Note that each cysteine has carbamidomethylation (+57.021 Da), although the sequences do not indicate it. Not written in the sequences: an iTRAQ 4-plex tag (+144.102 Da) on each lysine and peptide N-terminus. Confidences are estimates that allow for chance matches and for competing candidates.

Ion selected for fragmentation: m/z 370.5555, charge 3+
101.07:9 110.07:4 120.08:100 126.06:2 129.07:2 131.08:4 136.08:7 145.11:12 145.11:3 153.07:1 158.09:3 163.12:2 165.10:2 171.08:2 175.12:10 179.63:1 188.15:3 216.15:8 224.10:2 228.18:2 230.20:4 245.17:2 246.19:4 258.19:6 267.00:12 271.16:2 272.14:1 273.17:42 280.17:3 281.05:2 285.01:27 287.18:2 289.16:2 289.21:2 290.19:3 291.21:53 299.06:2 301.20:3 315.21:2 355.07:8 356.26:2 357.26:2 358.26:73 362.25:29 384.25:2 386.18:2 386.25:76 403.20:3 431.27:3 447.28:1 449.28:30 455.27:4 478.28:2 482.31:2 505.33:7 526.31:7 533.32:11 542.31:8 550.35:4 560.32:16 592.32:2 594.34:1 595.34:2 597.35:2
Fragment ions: imm(Q) = 101.07, imm(F) = 120.08, cleaved tag = 145.11, a1+ = 188.15, b1+ = 216.15, a2+ = 245.17, b2+ = 273.17, y4-H2O++ = 280.17, y1+ = 291.21, a3+ = 358.26, y2+ = 362.25, b3+ = 386.25, y3-H2O+ = 431.27, y3+ = 449.28, a4+ = 505.33, b4+ = 533.32, y4-NH3+ = 560.32
What it could be:
  AGIFQSAK (0.99)
PTMs: only the fixed ones
Calculated mass: 1108.6484 Da
Precursor mass error: -3.4 ppm
Source protein: Cytochrome c oxidase subunit 6C (Cox6c, Q9CPQ1)
Protein positions: 69-76
Species: Mus musculus
Precursor neutral mass: 1108.645 Da
Order not shown by the fragments: none

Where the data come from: Source species: Mus musculus. The peptides result from digestion with trypsin. The measurements were made on Q Exactive.